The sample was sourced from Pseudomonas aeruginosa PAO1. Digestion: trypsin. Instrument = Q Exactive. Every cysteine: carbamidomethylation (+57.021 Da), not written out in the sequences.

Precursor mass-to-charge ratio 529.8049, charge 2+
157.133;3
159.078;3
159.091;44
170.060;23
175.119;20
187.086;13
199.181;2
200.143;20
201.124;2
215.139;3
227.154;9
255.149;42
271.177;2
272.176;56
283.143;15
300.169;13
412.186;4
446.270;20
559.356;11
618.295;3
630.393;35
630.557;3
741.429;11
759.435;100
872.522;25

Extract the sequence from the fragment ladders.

The uncharged mass of the precursor at m/z 529.8049 (2+) is 1057.595 Da.

Start at 19.018 (water plus a proton) and follow the y series from the C-terminus:
y1 175.119: +156.101 = R
y? 446.270: +271.151 = an unassigned stretch
y? 559.356: +113.086 = L/I
y? 630.393: +71.037 = A
y? 759.435: +129.042 = E
y? 872.522: +113.087 = L/I
Whole peptide (MH+) minus the last y ion: 186.08 = W

Partial sequence: WLEAL<gap 271.151>R. L = Leu or Ile.

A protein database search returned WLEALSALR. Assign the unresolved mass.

The gap of 271.151 is SAL, calculated 271.153.
Calculated mass 1057.592 Da; observed 1057.595 Da.

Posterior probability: 0.99
Fragment ions: 159.078 -> internal SA; 159.091 -> W immonium; 175.119 -> y1; 201.124 -> internal LS; 271.177 -> y2-NH3; 272.176 -> a2; 300.169 -> b2; 446.270 -> y4; 559.356 -> y5; 630.393 -> y6; 741.429 -> y7-H2O; 759.435 -> y7; 872.522 -> y8